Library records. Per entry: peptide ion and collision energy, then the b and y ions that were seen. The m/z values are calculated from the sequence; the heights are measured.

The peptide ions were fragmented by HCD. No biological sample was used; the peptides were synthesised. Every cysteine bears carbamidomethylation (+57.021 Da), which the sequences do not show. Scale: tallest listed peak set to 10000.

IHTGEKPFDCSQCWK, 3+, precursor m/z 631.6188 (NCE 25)
(251.1503 2700) "b2"
(333.1921 200) "y2"
(352.1979 400) "b3"
(513.2562 200) "b9(2+)"
(614.2497 500) "y9(2+)"
(678.2972 200) "y10(2+)"
(708.3134 100) "y5"
(771.3292 1500) "y12(2+)"
(780.8322 200) "b13(2+)"
(821.8531 10000) "y13(2+)"
(868.3440 400) "y6"
(873.8718 100) "b14(2+)"
(890.3825 400) "y14(2+)"
(983.3710 200) "y7"
(1227.4922 1000) "y9"

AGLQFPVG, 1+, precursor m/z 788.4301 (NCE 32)
(129.0659 300) "b2"
(175.1077 600) "y2"
(242.1499 6001) "b3"
(272.1605 10000) "y3"
(370.2085 5400) "b4"
(419.2289 5400) "y4"
(517.2769 3999) "b5"
(614.3297 300) "b6"
(713.3981 300) "b7"

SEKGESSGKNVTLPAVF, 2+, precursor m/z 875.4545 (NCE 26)
(217.0819 267) "b2"
(265.1547 1600) "y2"
(336.1918 133) "y3"
(345.1768 267) "b3"
(402.1983 267) "b4"
(433.2445 10000) "y4"
(531.2409 800) "b5"
(546.3286 800) "y5"
(602.7938 267) "b12(2+)"
(618.2729 400) "b6"
(659.3359 1600) "b13(2+)"
(705.3050 267) "b7"
(707.8622 800) "b14(2+)"
(743.3808 4133) "b15(2+)"
(767.4172 667) "y15(2+)"
(792.9150 7466) "b16(2+)"
(890.4214 267) "b9"
(1103.5327 800) "b11"
(1132.6361 133) "y11"
(1204.5804 667) "b12"
(1219.6681 267) "y12"
(1317.6644 5864) "b13"
(1405.7322 267) "y14"
(1485.7544 267) "b15"

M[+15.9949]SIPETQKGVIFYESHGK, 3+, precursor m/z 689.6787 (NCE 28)
(147.1128 300) "y1"
(204.1343 100) "y2"
(235.0747 1700) "b2"
(341.1932 200) "y3"
(348.1588 2900) "b3"
(428.2252 300) "y4"
(490.7455 200) "y8(2+)"
(494.7420 100) "b9(2+)"
(557.2678 300) "y5"
(632.8379 200) "y11(2+)"
(720.3311 600) "y6"
(747.3910 500) "y13(2+)"
(811.9123 300) "y14(2+)"
(860.4387 10000) "y15(2+)"
(867.3995 1200) "y7"
(916.9807 600) "y16(2+)"
(960.4967 400) "y17(2+)"
(980.4836 700) "y8"
(1079.5520 100) "y9"
(1087.5452 200) "b10"
(1136.5735 700) "y10"
(1264.6685 200) "y11"

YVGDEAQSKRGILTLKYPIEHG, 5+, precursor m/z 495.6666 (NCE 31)
(213.0982 3701) "y2"
(263.1390 1801) "b2"
(276.6425 4299) "y5(2+)"
(342.1408 2100) "y3"
(358.1741 1600) "y6(2+)"
(422.2216 700) "y7(2+)"
(455.2249 1100) "y4"
(478.7636 200) "y8(2+)"
(529.2875 800) "y9(2+)"
(552.2776 10000) "y5"
(571.3333 900) "y15(3+)"
(587.3282 600) "b16(3+)"
(614.0195 1300) "y16(3+)"
(637.6985 2200) "y17(3+)"
(680.7127 1801) "y18(3+)"
(715.3409 3201) "y6"
(719.0551 900) "y19(3+)"
(738.0622 2600) "y20(3+)"
(843.4359 700) "y7"
(1057.5676 300) "y9"

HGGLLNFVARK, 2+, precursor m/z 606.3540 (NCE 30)
(147.1128 1200) "y1"
(195.0876 8101) "b2"
(252.1091 1700) "b3"
(365.1932 3601) "b4"
(374.2510 1000) "y3"
(473.3195 600) "y4"
(478.2773 2000) "b5"
(509.3138 200) "y9(2+)"
(533.3013 3501) "b10(2+)"
(537.8246 3000) "y10(2+)"
(592.3202 900) "b6"
(620.3879 1400) "y5"
(734.4308 4299) "y6"
(739.3886 600) "b7"
(838.4570 600) "b8"
(847.5148 3899) "y7"
(909.4941 200) "b9"
(960.5989 1100) "y8"
(1017.6204 5898) "y9"
(1074.6418 10000) "y10"

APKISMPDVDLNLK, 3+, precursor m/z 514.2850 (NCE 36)
(147.1128 2700) "y1"
(169.0972 1500) "b2"
(249.1577 200) "b5(2+)"
(260.1969 3201) "y2"
(297.1921 1801) "b3"
(374.2398 4700) "y3"
(410.2762 2400) "b4"
(420.7178 200) "b8(2+)"
(457.2531 3501) "y8(2+)"
(487.3239 5801) "y4"
(497.3082 4600) "b5"
(602.3508 10000) "y5"
(628.3487 7998) "b6"
(701.4192 6401) "y6"
(816.4462 8501) "y7"
(840.4284 2000) "b8"
(913.4989 5601) "y8"
(1044.5394 100) "y9"
(1244.6555 100) "y11"

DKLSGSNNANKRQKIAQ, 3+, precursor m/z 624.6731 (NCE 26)
(147.0764 500) "y1"
(218.1135 400) "y2"
(244.1292 2100) "b2"
(357.2133 1700) "b3"
(444.2453 300) "b4"
(642.8602 200) "y11(2+)"
(686.3762 500) "y12(2+)"
(714.8870 2400) "y13(2+)"
(758.4030 10000) "y14(2+)"
(771.4108 300) "b14(2+)"
(814.9450 9800) "y15(2+)"
(827.9528 600) "b15(2+)"
(863.4714 900) "b16(2+)"

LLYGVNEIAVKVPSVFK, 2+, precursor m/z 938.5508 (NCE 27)
(147.1128 800) "y1"
(227.1754 1700) "b2"
(294.1812 2800) "y2"
(390.2387 500) "b3"
(393.2496 400) "y3"
(447.2602 1500) "b4"
(480.2816 500) "y4"
(546.3286 1500) "b5"
(577.3344 9800) "y5"
(660.3715 500) "b6"
(665.8901 1100) "y12(2+)"
(676.4028 3000) "y6"
(715.4243 800) "y13(2+)"
(742.4296 100) "b14(2+)"
(743.9351 3601) "y14(2+)"
(789.4141 1899) "b7"
(804.4978 3899) "y7"
(825.4667 10000) "y15(2+)"
(865.4980 300) "b16(2+)"
(882.0087 1200) "y16(2+)"
(902.4982 1500) "b8"
(903.5662 2700) "y8"
(973.5353 1300) "b9"
(974.6033 5498) "y9"
(1072.6038 1500) "b10"
(1087.6874 2900) "y10"
(1200.6987 600) "b11"
(1216.7300 1500) "y11"
(1299.7671 3799) "b12"
(1330.7729 3701) "y12"
(1429.8413 300) "y13"
(1486.8628 800) "y14"
(1582.9203 500) "b15"
(1649.9261 400) "y15"

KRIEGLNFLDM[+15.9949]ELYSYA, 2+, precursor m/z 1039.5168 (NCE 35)
(253.1183 7202) "y2"
(285.2033 1600) "b2"
(340.1503 1100) "y3"
(398.2874 800) "b3"
(479.7771 1600) "b8(2+)"
(503.2137 900) "y4"
(527.3300 3701) "b4"
(536.3191 1300) "b9(2+)"
(584.3515 1100) "b5"
(593.8326 8198) "b10(2+)"
(667.3503 3799) "b11(2+)"
(697.4355 3201) "b6"
(731.8716 10000) "b12(2+)"
(788.4136 3000) "b13(2+)"
(811.4785 5000) "b7"
(869.9453 700) "b14(2+)"
(913.4613 1000) "b15(2+)"
(958.5469 3401) "b8"
(1071.6310 4900) "b9"
(1186.6578 7500) "b10"
(1333.6932 400) "b11"
(1462.7358 500) "b12"

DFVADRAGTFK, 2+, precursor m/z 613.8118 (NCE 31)
(147.1128 4939) "y1"
(263.1026 9761) "b2"
(294.1812 2289) "y2"
(340.1979 482) "y6(2+)"
(362.1711 2289) "b3"
(395.2289 361) "y3"
(397.7114 361) "y7(2+)"
(433.2299 1326) "y8(2+)"
(452.2504 723) "y4"
(482.7642 5181) "y9(2+)"
(523.2875 602) "y5"
(556.2984 6025) "y10(2+)"
(679.3886 2048) "y6"
(704.3362 723) "b6"
(775.3734 482) "b7"
(794.4155 2651) "y7"
(832.3948 602) "b8"
(865.4526 10000) "y8"
(933.4424 2891) "b9"
(964.5211 5059) "y9"
(1080.5109 2771) "b10"

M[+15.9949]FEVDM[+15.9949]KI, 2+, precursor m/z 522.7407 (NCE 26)
(132.1019 3501) "y1"
(260.1969 2400) "y2"
(295.1111 5298) "b2"
(407.2323 5801) "y3"
(424.1537 7700) "b3"
(457.1933 1899) "b7(2+)"
(522.2592 6299) "y4"
(621.3276 6699) "y5"
(638.2490 1600) "b5"
(750.3702 10000) "y6"
(897.4387 3401) "y7"

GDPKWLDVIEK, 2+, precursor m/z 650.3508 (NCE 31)
(147.1128 1200) "y1"
(276.1554 900) "y2"
(389.2395 600) "y3"
(398.2034 100) "b4"
(488.3079 800) "y4"
(515.8002 1000) "y8(2+)"
(564.3266 10000) "y9(2+)"
(584.2827 200) "b5"
(603.3348 600) "y5"
(697.3668 200) "b6"
(716.4189 1200) "y6"
(812.3937 300) "b7"
(902.4982 4199) "y7"
(911.4622 500) "b8"
(1024.5463 200) "b9"
(1030.5931 500) "y8"
(1127.6459 200) "y9"

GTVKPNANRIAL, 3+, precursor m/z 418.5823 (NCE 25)
(132.1019 2200) "y1"
(159.0764 2600) "b2"
(203.1390 1000) "y2"
(386.2398 100) "b4"
(434.7536 5000) "y8(2+)"
(469.7620 1600) "b9(2+)"
(472.3242 700) "y4"
(483.2926 600) "b5"
(498.8011 5400) "y9(2+)"
(526.3040 1500) "b10(2+)"
(548.3353 10000) "y10(2+)"
(561.8226 2900) "b11(2+)"
(586.3671 2200) "y5"
(597.3355 1200) "b6"
(598.8591 300) "y11(2+)"
(657.4042 900) "y6"
(668.3726 300) "b7"
(771.4471 300) "y7"
(782.4155 100) "b8"
(868.4999 5601) "y8"